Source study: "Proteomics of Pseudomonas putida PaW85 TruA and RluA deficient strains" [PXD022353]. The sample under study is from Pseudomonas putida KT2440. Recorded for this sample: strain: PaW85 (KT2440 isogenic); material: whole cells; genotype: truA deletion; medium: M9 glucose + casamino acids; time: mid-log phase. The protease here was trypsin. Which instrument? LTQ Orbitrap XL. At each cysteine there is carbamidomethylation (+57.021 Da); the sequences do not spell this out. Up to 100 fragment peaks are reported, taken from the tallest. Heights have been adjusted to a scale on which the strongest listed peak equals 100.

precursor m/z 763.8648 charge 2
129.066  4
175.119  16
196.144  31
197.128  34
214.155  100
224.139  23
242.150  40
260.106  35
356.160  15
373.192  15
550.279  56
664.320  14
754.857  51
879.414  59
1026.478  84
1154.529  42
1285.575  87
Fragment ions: 175.119 y1 | 550.279 y4 | 664.320 y5 | 879.414 y7 | 1026.478 y8 | 1154.529 y9 | 1285.575 y10 | 242.150 b2 | 373.192 b3 | 224.139 b2-H2O | 356.160 b3-NH3 | 214.155 a2 | 754.857 precursor-H2O^2 | 260.106 internal MQ
Assignment: QIMQFNTNPMFR (0.99)
Molecular formula: C67H103N19O18S2; Mass error: -1.3 ppm; Share of listed intensity explained: 90%; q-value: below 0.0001